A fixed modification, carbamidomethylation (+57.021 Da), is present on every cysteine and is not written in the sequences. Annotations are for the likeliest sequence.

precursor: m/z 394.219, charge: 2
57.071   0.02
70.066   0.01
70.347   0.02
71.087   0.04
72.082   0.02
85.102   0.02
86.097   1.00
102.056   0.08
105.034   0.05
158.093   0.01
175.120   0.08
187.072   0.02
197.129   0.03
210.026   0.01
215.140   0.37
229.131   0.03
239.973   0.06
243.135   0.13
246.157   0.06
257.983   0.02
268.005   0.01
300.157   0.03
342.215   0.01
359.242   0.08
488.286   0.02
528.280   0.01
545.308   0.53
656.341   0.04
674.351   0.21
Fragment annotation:
m/z 86.097: L/I immonium
m/z 545.308: y5
m/z 215.140: a2
m/z 674.351: y6
m/z 243.135: b2
m/z 359.242: y3
m/z 175.120: y1
m/z 102.056: E immonium
m/z 246.157: y2
m/z 656.341: y6-H2O
m/z 229.131: y2-NH3
m/z 300.157: b3
m/z 488.286: y4
m/z 187.072: int EG
m/z 158.093: y1-NH3
m/z 528.280: y5-NH3
m/z 342.215: y3-NH3
Proposed sequence: LEGEIAR (prob. 0.99)
Mods: none | Molecular formula: C33H58N10O12 | Monoisotopic mass: 786.4236 Da | Share of listed intensity explained: 90%

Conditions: The protease here was trypsin. MS/MS acquired on Q Exactive.